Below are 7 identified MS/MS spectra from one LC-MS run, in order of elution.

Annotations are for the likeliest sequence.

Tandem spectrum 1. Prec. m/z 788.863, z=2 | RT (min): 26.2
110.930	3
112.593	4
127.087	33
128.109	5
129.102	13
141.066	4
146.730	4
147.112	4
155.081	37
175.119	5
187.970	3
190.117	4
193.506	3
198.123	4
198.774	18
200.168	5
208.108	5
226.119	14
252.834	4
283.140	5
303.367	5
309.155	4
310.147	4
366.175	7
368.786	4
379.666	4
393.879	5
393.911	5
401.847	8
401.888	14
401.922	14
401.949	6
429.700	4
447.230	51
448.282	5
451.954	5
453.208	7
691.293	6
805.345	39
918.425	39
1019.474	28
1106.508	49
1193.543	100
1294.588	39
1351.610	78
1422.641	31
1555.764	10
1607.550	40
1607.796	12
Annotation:
127.09  a2
155.08  b2
175.12  y1
198.12  a3
208.11  b3-H2O
226.12  b3
283.14  b4
366.18  b5-H2O
447.23  y4
453.21  b6-H2O
691.29  y6
805.35  y7
918.43  y8
1019.47  y9
1106.51  y10
1193.54  y11
1294.59  y12
1351.61  y13
1422.64  y14
Rank 1: GPAGTSSTLNEDTGNR (prob. 99%)

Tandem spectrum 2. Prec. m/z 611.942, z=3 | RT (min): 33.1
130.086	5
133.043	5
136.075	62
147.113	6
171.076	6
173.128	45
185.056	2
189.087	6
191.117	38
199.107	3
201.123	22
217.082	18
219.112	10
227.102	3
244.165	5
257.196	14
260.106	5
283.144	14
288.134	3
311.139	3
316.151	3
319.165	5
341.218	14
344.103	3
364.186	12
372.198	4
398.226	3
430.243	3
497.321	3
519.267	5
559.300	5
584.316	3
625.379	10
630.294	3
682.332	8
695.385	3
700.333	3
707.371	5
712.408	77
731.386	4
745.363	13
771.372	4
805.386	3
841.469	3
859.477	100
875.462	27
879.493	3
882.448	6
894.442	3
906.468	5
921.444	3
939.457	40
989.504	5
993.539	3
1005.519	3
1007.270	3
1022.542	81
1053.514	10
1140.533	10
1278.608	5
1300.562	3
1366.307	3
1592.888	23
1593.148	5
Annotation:
130.09  y1-NH3
133.04  C(cam) immonium
136.08  Y immonium
147.11  y1
191.12  a2
219.11  b2
288.13  b3-H2O
316.15  int. SEV
630.29  int. PAAM(ox)DK
700.33  y5
707.37  y6-CH4SO
771.37  y6
875.46  y8-CH4SO
921.44  y8-H2O
939.46  y8
989.50  y9-CH4SO
1140.53  y10
1300.56  y11
Rank 1: AFSEVC(cam)SNPAAM(ox)DKYK (prob. 99%)
Probably co-isolated: SLYFSQRPPK (2+, m/z 611.83): b2 201.12, y2 244.17, y3 341.22, b3 364.19, y4 497.32, y5 625.38, y6 712.41, y7 859.48, b7 882.45, y8 1022.54

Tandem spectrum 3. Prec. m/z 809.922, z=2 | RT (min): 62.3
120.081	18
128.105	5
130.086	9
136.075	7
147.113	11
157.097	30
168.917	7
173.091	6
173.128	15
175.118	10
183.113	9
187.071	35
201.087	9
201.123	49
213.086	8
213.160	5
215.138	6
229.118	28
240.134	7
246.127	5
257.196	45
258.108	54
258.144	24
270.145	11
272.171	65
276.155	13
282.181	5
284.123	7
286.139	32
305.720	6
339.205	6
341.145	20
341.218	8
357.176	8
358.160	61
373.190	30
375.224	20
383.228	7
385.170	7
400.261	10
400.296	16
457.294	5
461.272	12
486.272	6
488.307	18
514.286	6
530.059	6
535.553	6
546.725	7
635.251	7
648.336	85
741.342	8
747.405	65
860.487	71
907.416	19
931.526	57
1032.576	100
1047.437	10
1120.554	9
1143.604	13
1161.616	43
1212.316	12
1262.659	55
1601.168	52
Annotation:
130.09  y1-NH3
147.11  y1
157.10  b2
173.09  int. AT
187.07  int. GE
201.09  int. EA
201.12  int. VE-CO
213.16  int. LV
229.12  int. VE
258.11  int. GEA
258.14  a3
276.16  y2
286.14  b3
357.18  b4
373.19  int. LVC(cam)
375.22  y3
486.27  int. LVC(cam)L
488.31  y4
648.34  y5
741.34  b8-H2O
747.41  y6
860.49  y7
931.53  y8
1032.58  y9
1143.60  y10-H2O
1161.62  y10
1262.66  y11
Rank 1: VGEATETALVC(cam)LVEK (prob. 99%)

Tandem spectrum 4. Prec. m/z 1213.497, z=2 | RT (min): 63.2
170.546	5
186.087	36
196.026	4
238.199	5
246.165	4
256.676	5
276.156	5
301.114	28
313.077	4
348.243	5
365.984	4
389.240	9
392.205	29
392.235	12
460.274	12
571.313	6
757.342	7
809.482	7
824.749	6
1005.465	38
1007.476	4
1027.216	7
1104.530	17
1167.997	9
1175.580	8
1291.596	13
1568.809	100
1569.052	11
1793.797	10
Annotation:
186.09  b2
276.16  y2
301.11  b3
389.24  y3
460.27  y4
571.31  y5-NH3
1005.47  y9
1104.53  y10
1175.58  y11
Rank 1: NADMSDDMQQDAVDC(cam)AAQALEK (prob. 90%)

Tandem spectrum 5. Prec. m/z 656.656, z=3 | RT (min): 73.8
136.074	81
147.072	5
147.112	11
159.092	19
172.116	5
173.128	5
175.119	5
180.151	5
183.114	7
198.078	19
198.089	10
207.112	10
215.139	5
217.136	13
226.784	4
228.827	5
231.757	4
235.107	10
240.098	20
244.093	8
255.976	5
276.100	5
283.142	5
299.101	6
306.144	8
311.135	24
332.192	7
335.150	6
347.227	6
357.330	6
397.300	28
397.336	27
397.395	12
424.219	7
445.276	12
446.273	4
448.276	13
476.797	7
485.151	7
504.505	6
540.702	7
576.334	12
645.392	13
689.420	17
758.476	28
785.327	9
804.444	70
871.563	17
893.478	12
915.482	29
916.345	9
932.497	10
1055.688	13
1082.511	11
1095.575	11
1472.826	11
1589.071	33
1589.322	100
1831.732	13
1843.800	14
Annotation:
136.07  Y immonium
147.11  y1
159.09  W immonium
217.14  a2
306.14  int. AAY
347.23  y3
448.28  y4
576.33  y5
689.42  y6
785.33  b7-NH3
804.44  y7
915.48  y8-NH3
932.50  y8
1095.58  y9
Rank 1: MIGNWEAAYQDLQTSLK (prob. 99%)
Probably co-isolated: EQALILSLLNAK (2+, m/z 656.89): y3 332.19, y4 445.28, y6 645.39, y7 758.48, y8 871.56

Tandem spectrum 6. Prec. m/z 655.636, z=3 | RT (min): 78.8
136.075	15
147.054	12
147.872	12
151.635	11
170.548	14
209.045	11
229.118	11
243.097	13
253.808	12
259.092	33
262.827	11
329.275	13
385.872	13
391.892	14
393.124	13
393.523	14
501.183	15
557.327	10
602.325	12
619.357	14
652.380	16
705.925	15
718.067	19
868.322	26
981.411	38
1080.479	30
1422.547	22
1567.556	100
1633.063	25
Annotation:
243.10  b2
501.18  b4
868.32  y8
981.41  y9
1080.48  y10
Rank 1: (ac)-AEEEISALVIDNGSGMC(cam)K (prob. 90%)

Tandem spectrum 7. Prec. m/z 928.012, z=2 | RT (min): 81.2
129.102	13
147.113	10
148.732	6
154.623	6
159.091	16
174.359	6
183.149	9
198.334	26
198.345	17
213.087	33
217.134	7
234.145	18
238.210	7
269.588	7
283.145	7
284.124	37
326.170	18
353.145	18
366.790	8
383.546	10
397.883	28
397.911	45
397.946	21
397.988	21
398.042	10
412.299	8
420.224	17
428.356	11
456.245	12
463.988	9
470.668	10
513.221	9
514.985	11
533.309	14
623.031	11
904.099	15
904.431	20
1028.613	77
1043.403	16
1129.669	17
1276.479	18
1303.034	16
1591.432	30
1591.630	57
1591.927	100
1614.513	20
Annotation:
129.10  y1-H2O
147.11  y1
159.09  W immonium
183.15  a2
234.15  y2
284.12  int. PDA
326.17  b3
420.22  y3
533.31  y4
1028.61  y9
1129.67  y10
Rank 1: LPDASLETPIATILWSK (prob. 90%)

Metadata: The sample comes from Schistosoma mansoni. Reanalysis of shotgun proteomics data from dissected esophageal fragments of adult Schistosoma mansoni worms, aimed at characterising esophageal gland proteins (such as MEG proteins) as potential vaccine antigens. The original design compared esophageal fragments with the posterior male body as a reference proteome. Protease for the digest: trypsin. The mass spectrometer used for acquisition was Q Exactive HF.